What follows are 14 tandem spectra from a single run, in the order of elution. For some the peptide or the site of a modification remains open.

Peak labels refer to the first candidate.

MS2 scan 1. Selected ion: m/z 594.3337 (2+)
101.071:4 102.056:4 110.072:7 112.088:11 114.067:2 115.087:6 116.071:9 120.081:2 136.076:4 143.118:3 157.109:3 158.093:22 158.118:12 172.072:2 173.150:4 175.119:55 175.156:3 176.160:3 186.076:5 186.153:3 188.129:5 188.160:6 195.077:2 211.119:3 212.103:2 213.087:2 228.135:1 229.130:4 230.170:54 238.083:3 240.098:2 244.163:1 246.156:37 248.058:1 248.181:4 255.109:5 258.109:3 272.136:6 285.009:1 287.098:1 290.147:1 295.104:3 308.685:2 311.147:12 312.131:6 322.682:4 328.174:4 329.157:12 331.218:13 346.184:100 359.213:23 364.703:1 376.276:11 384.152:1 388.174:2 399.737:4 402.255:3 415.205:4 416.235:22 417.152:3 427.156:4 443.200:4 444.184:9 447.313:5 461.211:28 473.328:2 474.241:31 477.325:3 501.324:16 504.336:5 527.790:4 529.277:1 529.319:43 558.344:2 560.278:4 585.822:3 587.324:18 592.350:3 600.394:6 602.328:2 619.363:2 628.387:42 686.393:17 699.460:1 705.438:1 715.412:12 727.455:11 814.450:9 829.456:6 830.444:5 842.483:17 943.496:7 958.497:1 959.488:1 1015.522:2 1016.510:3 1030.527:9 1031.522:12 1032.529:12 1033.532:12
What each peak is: y1 175.12, y3 346.18, y4 461.21, y5 560.28, y8 829.46, b1 359.21, b2 416.24, b3 529.32, b4 628.39, b5 727.46, b6 842.48, y1-H2O 157.11, y1-NH3 158.09, y2-NH3 272.14, y3-H2O 328.17, y3-NH3 329.16, y4-H2O 443.20, y4-NH3 444.18, a1 331.22, a3 501.32, a4 600.39, a5 699.46, parent-NH3++ 585.82, internal GN 172.07, internal N(deam)GN 287.10, imm(E) 102.06, imm(R-NH3) 112.09, whole tag 230.17
Interpretation: (tmt)-EGIVVN(deam)GNR - 0.99
Observed mass: 1186.653 Da

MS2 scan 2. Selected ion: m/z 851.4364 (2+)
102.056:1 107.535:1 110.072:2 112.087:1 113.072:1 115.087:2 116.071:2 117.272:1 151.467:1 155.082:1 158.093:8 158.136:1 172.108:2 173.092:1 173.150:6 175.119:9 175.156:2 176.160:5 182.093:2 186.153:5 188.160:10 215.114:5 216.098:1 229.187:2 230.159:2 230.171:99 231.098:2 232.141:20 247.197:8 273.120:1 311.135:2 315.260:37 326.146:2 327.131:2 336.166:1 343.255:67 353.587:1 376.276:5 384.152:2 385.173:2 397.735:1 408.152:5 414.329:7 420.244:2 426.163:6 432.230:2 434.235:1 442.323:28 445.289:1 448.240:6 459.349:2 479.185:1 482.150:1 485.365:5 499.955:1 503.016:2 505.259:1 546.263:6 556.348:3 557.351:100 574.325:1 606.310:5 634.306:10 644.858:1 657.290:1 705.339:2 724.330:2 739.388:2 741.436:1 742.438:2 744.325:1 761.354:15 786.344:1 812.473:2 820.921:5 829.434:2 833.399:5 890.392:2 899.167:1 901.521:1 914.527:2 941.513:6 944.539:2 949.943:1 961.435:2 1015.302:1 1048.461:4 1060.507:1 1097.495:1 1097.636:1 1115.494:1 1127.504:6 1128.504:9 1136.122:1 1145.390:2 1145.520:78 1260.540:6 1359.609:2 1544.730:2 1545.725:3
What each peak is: y1 175.12, y2 232.14, y5 546.26, y7 761.35, y8 890.39, y9 961.44, y10 1048.46, y11 1145.52, y12 1260.54, y13 1359.61, b1 343.26, b2 442.32, b3 557.35, b5 741.44, b6 812.47, b7 941.51, y1-NH3 158.09, y2-NH3 215.11, y6-NH3 657.29, y7-NH3 744.33, y11-H2O 1127.50, a1 315.26, a2 414.33, internal SQ 216.10, internal SQG 273.12, internal PSAE 385.17, imm(E) 102.06, imm(R-NH3) 112.09, whole tag 230.17
Interpretation: (tmt)-LVDPSAESQGQEGR - 0.99
Observed mass: 1700.858 Da

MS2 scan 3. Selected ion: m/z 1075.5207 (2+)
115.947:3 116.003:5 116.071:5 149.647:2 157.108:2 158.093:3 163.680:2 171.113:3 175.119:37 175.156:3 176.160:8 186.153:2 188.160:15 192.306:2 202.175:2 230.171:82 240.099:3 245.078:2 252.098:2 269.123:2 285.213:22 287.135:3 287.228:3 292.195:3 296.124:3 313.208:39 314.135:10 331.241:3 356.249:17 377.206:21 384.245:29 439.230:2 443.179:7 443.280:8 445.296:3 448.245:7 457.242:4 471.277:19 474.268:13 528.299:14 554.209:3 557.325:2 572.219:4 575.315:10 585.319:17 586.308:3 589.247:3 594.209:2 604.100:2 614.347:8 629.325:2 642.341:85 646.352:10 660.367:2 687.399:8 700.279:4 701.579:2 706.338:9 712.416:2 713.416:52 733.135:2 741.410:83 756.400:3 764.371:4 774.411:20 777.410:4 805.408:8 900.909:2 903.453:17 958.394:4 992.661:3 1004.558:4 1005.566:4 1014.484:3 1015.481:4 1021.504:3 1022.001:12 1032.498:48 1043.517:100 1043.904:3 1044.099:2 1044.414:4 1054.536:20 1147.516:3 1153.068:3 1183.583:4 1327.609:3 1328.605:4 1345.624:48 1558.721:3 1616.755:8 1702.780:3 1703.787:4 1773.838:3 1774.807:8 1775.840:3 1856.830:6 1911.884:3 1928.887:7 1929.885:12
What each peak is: y1 175.12, y4 474.27, y5 575.32, y6 646.35, y7 774.41, y8 903.45, y9 1032.50, y10 1147.52, y12 1345.62, y15 1558.72, y17 1702.78, y18 1773.84, b1 377.21, b2 448.25, b6 706.34, b7 805.41, y1-H2O 157.11, y1-NH3 158.09, y2-NH3 287.14, y4-NH3 457.24, y6-NH3 629.33, y7-H2O 756.40, y9-H2O 1014.48, y12-H2O 1327.61, y12-NH3 1328.61, b2-CH4SO 384.25, b3-CH4SO 471.28, b4-CH4SO 528.30, b5-CH4SO 585.32, b6-CH4SO 642.34, b7-CH4SO 741.41, b10-CH4SO 1054.54, b11-CH4SO 1183.58, a7 777.41, parent-CH4SO++ 1043.52, internal PTD-H2O 296.12, internal PTD 314.14, internal PTDE 443.18, internal PTDEE 572.22, internal PTDEEQ 700.28, whole tag 230.17, y9-H2O M+1 1015.48, y17 M+1 1703.79
Interpretation: (tmt)-M(ox)ASGGGVPTDEEQATGLER - 0.99
Observed mass: 2149.027 Da

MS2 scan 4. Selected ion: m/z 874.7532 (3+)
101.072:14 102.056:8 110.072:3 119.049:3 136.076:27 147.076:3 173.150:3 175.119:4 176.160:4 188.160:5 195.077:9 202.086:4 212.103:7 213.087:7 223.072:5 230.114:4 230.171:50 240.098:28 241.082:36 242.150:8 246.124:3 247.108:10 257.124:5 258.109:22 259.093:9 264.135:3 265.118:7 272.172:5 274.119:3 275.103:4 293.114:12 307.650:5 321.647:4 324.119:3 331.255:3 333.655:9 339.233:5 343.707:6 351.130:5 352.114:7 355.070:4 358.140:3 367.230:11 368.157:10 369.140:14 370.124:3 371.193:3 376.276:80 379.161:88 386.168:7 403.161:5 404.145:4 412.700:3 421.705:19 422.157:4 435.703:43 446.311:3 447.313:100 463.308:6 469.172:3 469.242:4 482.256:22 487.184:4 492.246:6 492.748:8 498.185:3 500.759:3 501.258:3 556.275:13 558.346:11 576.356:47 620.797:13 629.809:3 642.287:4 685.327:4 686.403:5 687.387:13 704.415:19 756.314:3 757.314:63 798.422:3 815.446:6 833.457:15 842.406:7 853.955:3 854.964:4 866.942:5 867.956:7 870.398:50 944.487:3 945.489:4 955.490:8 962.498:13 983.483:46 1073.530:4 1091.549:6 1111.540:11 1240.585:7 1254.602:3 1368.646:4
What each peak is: y1 376.28, y2 447.31, y3 576.36, y4 704.42, y5 833.46, y6 962.50, y7 1091.55, y8 1254.60, b1 367.23, b2 482.26, b3 642.29, b3++ 321.65, b4 757.31, b4++ 379.16, b5 870.40, b5++ 435.70, b6 983.48, b6++ 492.25, b7 1111.54, b7++ 556.28, b8 1240.59, b8++ 620.80, b9 1368.65, y3-H2O 558.35, y4-H2O 686.40, y4-NH3 687.39, y4-H2O++ 343.71, y5-H2O 815.45, y6-H2O 944.49, y7-H2O 1073.53, a1 339.23, a5 842.41, a6 955.49, internal QE-CO 230.11, internal QE-H2O 240.10, internal EE-H2O 241.08, internal LQ 242.15, internal QE 258.11, internal EE 259.09, internal YE-CO 265.12, internal YE-H2O 275.10, internal YE 293.11, internal QEQ-H2O 368.16, internal LQE 371.19, internal QEQ 386.17, internal YEE-H2O 404.15, internal YEE 422.16, imm(Q) 101.07, imm(E) 102.06, imm(H) 110.07, imm(Y) 136.08, whole tag 230.17, b6++ M+1 492.75, y6-H2O M+1 945.49
Interpretation: (tmt)-HDC(cam)DLLQEQYEEEQEAK(tmt) - 0.75
Observed mass: 2621.238 Da

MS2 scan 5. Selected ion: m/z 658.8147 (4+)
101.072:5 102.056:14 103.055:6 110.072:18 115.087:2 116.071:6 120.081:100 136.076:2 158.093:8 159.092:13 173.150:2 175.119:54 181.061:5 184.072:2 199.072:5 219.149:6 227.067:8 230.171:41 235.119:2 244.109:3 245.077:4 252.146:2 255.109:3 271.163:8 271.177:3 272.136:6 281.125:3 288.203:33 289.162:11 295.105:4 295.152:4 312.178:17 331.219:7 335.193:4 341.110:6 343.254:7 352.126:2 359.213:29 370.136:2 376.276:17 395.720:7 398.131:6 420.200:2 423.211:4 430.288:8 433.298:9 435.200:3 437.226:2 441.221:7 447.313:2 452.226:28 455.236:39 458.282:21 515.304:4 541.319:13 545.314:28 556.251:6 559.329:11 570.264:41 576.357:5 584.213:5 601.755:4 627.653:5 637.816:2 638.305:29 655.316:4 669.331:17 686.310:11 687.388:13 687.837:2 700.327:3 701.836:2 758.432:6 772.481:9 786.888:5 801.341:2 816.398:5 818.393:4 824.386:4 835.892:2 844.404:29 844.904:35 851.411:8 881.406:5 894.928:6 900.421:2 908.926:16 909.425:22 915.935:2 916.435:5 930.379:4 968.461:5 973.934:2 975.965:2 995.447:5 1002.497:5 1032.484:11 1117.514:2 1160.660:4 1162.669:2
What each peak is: y1 175.12, y2 312.18, y3 455.24, y4 570.26, y5 669.33, y6 816.40, b1 359.21, b2 458.28, b3 559.33, b4 687.39, b5 758.43, b7 1002.50, b8 1117.51, b10++ 701.84, b12++ 786.89, b13++ 844.40, b14++ 908.93, y1-NH3 158.09, y2-NH3 295.15, y3-H2O 437.23, b3-H2O 541.32, b13-NH3++ 835.89, a1 331.22, a2 430.29, internal ED-H2O 227.07, internal ED 245.08, internal DR 272.14, internal E(me)H 281.13, imm(Q) 101.07, imm(E) 102.06, imm(H) 110.07, imm(F) 120.08, whole tag 230.17, b13++ M+1 844.90, b14++ M+1 909.43
Interpretation: (tmt)-EVTQAEDDRELGDEFVDE(me)HR - 0.65 / (tmt)-EVTQAEDDRELGDEFVD(me)EHR - 0.20
These differ only in where the modification sits.
Observed mass: 2631.230 Da

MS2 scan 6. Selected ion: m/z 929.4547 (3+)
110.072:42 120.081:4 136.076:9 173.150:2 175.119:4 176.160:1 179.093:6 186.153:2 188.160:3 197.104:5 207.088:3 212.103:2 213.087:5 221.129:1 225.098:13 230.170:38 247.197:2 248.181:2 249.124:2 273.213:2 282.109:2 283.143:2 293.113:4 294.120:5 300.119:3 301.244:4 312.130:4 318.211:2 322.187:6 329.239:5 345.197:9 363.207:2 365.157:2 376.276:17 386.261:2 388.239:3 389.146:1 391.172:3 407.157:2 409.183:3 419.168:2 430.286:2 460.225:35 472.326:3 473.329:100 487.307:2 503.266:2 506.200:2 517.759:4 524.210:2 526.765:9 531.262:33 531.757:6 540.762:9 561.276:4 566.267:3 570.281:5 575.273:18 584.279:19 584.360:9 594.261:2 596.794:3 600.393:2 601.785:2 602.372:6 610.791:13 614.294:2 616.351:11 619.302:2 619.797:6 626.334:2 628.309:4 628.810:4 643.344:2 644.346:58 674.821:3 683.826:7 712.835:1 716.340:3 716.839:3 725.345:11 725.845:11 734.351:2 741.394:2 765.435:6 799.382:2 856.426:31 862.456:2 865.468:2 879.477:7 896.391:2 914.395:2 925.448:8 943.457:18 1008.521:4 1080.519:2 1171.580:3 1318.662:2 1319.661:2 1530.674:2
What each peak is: y1 376.28, y2 473.33, y3 602.37, y4 765.44, y5 879.48, y6 1008.52, y7 1171.58, y8 1318.66, b1 345.20, b2 460.23, b3 531.26, b4 644.35, b5 741.39, b6 856.43, b7 943.46, b8 1080.52, b8++ 540.76, b9++ 584.28, b10++ 619.80, b11++ 683.83, b12++ 734.35, y3-H2O 584.36, y5-NH3 862.46, b4-H2O 626.33, b7-H2O 925.45, b8-H2O++ 531.76, b9-H2O++ 575.27, b10-H2O++ 610.79, b11-H2O++ 674.82, b12-H2O++ 725.35, a3 503.27, a4 616.35, internal SH-CO 197.10, internal SH-H2O 207.09, internal PD 213.09, internal TF-CO 221.13, internal SH 225.10, internal TF 249.12, internal PDS-H2O 282.11, internal YE 293.11, internal SHS-H2O 294.12, internal PDS 300.12, internal SHS 312.13, internal YEN-H2O 389.15, internal YEN 407.16, internal PDSHS 524.21, imm(H) 110.07, imm(F) 120.08, imm(Y) 136.08, whole tag 230.17, b12-H2O++ M+1 725.85, y8 M+1 1319.66
Interpretation: (tmt)-DDALPDSHSAQTFYENYEPK(tmt) with an M+1 precursor - 0.99
Observed mass: 2785.342 Da (M+1 peak)

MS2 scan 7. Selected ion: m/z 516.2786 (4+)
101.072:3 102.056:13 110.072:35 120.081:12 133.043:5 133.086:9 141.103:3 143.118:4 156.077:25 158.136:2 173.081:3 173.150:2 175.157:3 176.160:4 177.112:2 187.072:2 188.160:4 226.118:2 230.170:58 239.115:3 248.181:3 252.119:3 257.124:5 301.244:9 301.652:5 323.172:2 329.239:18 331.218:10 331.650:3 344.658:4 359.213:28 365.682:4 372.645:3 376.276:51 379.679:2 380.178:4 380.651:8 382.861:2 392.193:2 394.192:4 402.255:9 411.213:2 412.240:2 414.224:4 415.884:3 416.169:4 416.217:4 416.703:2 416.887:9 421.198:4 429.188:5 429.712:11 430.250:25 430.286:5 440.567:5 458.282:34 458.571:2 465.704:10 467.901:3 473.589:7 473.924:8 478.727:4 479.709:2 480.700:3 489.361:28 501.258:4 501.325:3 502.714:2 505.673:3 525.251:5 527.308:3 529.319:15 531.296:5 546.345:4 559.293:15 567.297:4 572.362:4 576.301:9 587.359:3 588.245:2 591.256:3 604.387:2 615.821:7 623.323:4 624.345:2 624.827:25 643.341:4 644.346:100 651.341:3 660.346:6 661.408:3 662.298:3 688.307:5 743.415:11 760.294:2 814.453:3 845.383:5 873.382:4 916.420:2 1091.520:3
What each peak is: none made
Interpretation: no peptide assigned
Observed mass: 2061.085 Da

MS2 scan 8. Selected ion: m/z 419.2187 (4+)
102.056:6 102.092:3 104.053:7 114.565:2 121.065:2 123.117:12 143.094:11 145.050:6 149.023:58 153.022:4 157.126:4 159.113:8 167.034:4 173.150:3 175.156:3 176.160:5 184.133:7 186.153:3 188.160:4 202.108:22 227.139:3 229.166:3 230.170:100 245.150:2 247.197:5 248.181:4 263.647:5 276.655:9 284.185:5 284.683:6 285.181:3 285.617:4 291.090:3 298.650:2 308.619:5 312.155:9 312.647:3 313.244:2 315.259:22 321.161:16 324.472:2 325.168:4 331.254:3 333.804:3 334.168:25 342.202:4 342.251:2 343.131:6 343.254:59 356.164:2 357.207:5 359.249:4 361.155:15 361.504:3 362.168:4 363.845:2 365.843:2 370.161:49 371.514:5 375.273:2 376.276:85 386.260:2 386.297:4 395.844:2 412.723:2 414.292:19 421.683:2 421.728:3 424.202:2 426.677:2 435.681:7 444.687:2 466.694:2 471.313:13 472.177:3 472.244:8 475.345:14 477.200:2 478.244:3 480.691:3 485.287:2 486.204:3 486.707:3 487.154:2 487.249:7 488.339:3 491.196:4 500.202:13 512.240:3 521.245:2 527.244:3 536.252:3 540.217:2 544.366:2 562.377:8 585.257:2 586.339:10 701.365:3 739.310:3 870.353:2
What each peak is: none made
Interpretation: unassigned
Observed mass: 1672.846 Da

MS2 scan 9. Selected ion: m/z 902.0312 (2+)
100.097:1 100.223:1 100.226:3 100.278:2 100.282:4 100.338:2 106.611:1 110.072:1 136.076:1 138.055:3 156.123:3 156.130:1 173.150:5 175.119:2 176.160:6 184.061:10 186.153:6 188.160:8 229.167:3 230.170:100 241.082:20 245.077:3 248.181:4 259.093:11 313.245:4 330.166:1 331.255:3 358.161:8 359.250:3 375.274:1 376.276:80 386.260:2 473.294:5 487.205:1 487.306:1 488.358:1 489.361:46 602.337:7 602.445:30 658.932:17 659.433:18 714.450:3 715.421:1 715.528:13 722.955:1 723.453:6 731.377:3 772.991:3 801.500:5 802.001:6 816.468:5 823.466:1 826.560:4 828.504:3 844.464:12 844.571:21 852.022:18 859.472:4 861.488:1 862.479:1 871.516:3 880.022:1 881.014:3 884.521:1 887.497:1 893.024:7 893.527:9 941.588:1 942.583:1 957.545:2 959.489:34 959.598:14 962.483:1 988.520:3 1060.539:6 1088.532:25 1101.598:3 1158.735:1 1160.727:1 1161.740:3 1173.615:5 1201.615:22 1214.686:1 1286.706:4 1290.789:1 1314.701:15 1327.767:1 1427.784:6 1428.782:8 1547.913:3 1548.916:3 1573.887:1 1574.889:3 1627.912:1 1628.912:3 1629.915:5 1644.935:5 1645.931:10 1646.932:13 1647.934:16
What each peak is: y1 376.28, y2 489.36, y3 602.45, y4 715.53, y5 844.57, y6 959.60, b3 487.31, b5 844.46, b6 959.49, b7 1088.53, b8 1201.62, b9 1314.70, b10 1427.78, y1-NH3 359.25, y5-H2O 826.56, y6-H2O 941.59, a5 816.47, a7 1060.54, a8 1173.62, a9 1286.71, parent-H2O++ 893.02, internal DE 245.08, internal EK(succ)-CO 330.17, internal EK(succ) 358.16, whole tag 230.17, parent-H2O++ M+1 893.53, b10 M+1 1428.78
Interpretation: (tmt)-TGVEK(succ)DEIILK(tmt) - 0.90
Observed mass: 1802.048 Da

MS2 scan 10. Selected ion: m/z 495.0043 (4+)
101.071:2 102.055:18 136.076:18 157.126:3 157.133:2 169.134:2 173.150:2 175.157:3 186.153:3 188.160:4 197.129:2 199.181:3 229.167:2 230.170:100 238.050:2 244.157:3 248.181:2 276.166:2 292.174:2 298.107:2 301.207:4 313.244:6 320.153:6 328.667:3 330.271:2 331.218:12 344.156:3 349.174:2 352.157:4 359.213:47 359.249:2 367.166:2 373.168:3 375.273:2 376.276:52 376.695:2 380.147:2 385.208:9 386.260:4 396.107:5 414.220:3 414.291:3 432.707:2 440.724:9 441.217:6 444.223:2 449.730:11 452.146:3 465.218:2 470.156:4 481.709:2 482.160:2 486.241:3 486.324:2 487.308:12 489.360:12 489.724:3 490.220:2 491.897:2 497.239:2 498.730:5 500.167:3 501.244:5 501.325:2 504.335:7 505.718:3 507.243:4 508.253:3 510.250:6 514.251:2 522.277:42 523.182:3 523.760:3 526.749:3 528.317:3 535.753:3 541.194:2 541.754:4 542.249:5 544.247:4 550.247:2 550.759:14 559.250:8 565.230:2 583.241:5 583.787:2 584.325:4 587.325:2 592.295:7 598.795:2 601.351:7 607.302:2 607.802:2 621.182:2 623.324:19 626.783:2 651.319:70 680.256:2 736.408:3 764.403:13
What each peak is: none made
Interpretation: unassigned
Observed mass: 1975.988 Da

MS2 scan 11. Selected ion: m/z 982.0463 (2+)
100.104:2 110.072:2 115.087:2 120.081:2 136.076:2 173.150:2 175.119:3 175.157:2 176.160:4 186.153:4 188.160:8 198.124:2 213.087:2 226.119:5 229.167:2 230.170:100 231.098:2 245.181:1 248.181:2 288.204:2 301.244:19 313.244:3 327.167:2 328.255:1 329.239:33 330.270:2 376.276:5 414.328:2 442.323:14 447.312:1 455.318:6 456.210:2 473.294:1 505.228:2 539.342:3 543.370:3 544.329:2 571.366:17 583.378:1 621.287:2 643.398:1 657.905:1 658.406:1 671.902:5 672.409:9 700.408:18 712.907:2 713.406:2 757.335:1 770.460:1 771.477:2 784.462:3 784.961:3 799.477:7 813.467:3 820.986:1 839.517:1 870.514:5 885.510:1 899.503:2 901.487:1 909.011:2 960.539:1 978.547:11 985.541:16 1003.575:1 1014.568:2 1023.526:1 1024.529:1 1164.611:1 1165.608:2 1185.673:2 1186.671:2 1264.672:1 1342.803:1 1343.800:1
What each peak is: y5 621.29, y6 978.55, y8 1164.61, b1 329.24, b2 442.32, b3 571.37, b4 700.41, b5 799.48, b6 870.51, b7 985.54, b8 1342.80, b8++ 671.90, b10++ 784.46, b12++ 899.50, y6-H2O 960.54, a1 301.24, a2 414.33, a3 543.37, a5 771.48, internal PQ-CO 198.12, internal TE-H2O 213.09, internal PQ 226.12, internal TE 231.10, internal PQT 327.17, internal K(tmt)P 455.32, internal PQTE 456.21, internal DK(tmt) 473.29, internal ADK(tmt) 544.33, internal K(tmt)PQ 583.38, internal VADK(tmt) 643.40, imm(F) 120.08, whole tag 230.17, b10++ M+1 784.96, b8 M+1 1343.80
Interpretation: (tmt)-VLEEVADK(tmt)PQTEF - 0.99
Observed mass: 1962.078 Da

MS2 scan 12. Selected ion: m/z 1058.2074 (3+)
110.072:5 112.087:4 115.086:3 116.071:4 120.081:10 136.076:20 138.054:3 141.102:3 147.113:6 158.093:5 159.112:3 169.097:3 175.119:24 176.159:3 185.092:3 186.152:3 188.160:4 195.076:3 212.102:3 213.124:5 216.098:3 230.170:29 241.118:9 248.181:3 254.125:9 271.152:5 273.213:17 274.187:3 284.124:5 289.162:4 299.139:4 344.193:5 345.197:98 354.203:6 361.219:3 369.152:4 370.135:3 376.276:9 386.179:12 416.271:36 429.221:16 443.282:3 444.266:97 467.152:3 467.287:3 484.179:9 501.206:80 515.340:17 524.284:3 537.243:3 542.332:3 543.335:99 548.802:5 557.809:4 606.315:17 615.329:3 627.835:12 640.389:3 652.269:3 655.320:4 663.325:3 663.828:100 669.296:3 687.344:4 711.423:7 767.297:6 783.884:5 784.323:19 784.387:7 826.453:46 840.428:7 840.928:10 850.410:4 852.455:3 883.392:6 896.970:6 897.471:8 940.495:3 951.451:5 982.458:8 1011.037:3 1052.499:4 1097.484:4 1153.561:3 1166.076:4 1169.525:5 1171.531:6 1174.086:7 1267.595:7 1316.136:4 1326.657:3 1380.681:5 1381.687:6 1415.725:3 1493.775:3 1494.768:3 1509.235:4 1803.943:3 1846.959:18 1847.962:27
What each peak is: y1 175.12, y2 274.19, y3 361.22, y4 524.28, y5 687.34, y6 850.41, y7 951.45, y8 1052.50, y9 1153.56, y10 1267.60, y11 1380.68, y12 1493.78, y15 1846.96, y19++ 1174.09, b1 345.20, b2 444.27, b3 543.34, b4 640.39, b5 711.42, b6 826.45, b7 940.50, b8++ 548.80, b9++ 606.32, b10 1326.66, b10++ 663.83, b12++ 783.88, b13++ 840.43, b14++ 896.97, y1-NH3 158.09, y3-NH3 344.19, b10-NH3++ 655.32, a2 416.27, a3 515.34, internal PA-CO 141.10, internal PA 169.10, internal PE(me)-CO 213.12, internal NT 216.10, internal PE(me) 241.12, internal NR 271.15, internal PAD 284.12, internal PE(me)I 354.20, internal DNR 386.18, internal PE(me)II 467.29, internal DNRD 501.21, internal PADNRD 669.30, imm(R-NH3) 112.09, imm(Y) 136.08, whole tag 230.17, b12++ M+1 784.39, b13++ M+1 840.93, b14++ M+1 897.47, y11 M+1 1381.69, y12 M+1 1494.77, y15 M+1 1847.96
Interpretation: (tmt)-DVVPADNRDDPE(me)IILNTTTYYYSVR - 0.90
Observed mass: 3171.600 Da

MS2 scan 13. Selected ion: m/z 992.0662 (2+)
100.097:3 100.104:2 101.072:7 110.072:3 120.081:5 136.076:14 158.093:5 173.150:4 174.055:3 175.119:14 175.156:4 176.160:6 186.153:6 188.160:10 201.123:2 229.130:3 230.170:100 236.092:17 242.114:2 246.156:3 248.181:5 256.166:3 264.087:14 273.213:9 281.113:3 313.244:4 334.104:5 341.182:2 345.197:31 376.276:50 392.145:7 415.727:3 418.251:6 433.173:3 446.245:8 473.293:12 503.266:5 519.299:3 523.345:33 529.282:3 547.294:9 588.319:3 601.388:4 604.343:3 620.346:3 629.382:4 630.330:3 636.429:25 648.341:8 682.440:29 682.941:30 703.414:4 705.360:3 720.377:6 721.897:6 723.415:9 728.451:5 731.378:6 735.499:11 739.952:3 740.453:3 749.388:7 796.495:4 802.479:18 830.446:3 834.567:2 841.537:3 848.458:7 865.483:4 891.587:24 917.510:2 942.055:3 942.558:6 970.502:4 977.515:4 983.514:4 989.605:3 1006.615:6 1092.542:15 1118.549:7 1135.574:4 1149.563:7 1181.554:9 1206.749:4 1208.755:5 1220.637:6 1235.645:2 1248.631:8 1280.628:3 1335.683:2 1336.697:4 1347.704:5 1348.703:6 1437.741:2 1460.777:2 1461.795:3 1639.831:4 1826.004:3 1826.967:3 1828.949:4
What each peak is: y1 376.28, y2 523.35, y3 636.43, y4 735.50, y5 834.57, y6 891.59, y7 1006.62, b5 977.52, b6 1092.54, b7 1149.56, b8 1248.63, b9 1347.70, b10 1460.78, y10-NH3++ 723.42, b10-H2O++ 721.90, a8 1220.64, internal GVV 256.17, imm(Q) 101.07, imm(F) 120.08, imm(Y) 136.08, whole tag 230.17, b9 M+1 1348.70
Interpretation: (tmt)-YQLDK(succ)DGVVLFK(tmt) - 0.90
Observed mass: 1982.118 Da

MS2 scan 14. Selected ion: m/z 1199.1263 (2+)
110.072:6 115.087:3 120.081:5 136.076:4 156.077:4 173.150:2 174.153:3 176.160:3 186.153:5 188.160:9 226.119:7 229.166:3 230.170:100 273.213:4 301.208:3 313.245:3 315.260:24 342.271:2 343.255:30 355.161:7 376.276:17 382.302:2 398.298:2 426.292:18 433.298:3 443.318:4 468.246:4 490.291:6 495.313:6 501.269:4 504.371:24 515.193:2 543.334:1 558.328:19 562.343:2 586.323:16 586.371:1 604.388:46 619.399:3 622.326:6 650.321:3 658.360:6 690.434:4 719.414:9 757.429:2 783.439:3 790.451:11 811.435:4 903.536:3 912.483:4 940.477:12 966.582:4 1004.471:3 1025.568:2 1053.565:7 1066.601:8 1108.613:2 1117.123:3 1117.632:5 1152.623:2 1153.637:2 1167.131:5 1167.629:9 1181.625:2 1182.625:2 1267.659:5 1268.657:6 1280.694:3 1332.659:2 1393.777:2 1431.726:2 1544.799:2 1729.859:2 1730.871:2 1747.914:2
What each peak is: y1 376.28, y2 604.39, y3 719.41, y4 790.45, y5 903.54, y6 1066.60, y7 1181.63, y8 1280.69, y9 1393.78, b1 343.26, b2 490.29, b3 650.32, b6 1004.47, b2-CH4SO 426.29, b3-CH4SO 586.32, b5-CH4SO 811.44, b6-CH4SO 940.48, b7-CH4SO 1053.57, b8-CH4SO 1152.62, b9-CH4SO 1267.66, b13-CH4SO 1729.86, a1 315.26, a3 622.33, parent-CH4SO++ 1167.13, internal PQE 355.16, internal PQEI 468.25, internal C(cam)PQE 515.19, imm(Y) 136.08, whole tag 230.17, b8-CH4SO M+1 1153.64, parent-CH4SO++ M+1 1167.63, y7 M+1 1182.63, b9-CH4SO M+1 1268.66, b13-CH4SO M+1 1730.87
Interpretation: (tmt)-LM(ox)C(cam)PQEIVDYIADK(succ)K(tmt) - 0.90
Observed mass: 2396.238 Da

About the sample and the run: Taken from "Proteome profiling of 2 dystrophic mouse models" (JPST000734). This one is from Mus musculus. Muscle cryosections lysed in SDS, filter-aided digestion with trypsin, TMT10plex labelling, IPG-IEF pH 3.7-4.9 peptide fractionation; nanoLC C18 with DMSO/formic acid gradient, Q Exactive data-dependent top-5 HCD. Sample details: strain: C57BL/6 background; material: tibialis anterior muscle; health: mixed: healthy and Duchenne muscular dystrophy models; multiplexed genotypes: wild type, mdx, mdx52 (3 mice each); fraction: IEF fraction 18. Protein cleavage by trypsin. The fragmentation method was HCD, and the measurements were made on Q Exactive.